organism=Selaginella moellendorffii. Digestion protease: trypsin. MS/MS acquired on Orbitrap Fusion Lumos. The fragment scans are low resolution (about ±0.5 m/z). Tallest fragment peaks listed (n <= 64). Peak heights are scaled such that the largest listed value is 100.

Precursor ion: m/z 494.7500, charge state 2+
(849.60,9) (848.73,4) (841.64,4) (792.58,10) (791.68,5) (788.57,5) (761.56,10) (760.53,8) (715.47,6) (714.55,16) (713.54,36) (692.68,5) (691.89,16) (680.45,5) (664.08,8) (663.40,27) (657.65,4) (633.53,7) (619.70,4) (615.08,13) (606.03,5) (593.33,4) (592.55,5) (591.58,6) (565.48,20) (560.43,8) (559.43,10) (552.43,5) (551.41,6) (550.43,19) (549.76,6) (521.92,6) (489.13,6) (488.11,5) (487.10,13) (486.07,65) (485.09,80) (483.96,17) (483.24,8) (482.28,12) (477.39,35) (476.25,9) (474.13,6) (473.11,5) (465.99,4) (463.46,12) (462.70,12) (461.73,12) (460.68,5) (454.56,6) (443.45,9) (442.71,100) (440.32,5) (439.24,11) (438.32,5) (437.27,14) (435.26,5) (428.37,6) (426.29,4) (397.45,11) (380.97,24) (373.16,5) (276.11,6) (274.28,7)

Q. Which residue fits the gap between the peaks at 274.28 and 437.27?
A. The gap comes to 162.99. The residue that fits is tyrosine (Y), residue mass 163.06.

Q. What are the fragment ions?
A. [(274.28, "y2"), (276.11, "b2"), (437.27, "y3"), (438.32, "y3+i"), (439.24, "b3"), (550.43, "y4"), (551.41, "y4+i"), (713.54, "y5"), (714.55, "y5+i"), (841.64, "y6")]

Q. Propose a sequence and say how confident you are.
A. M[Oxidation]QYLYVR
Match confidence: 0.99

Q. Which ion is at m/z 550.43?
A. The ion observed at m/z 550.43 is y4. It represents the last 4 residues (LYVR), charge 1+.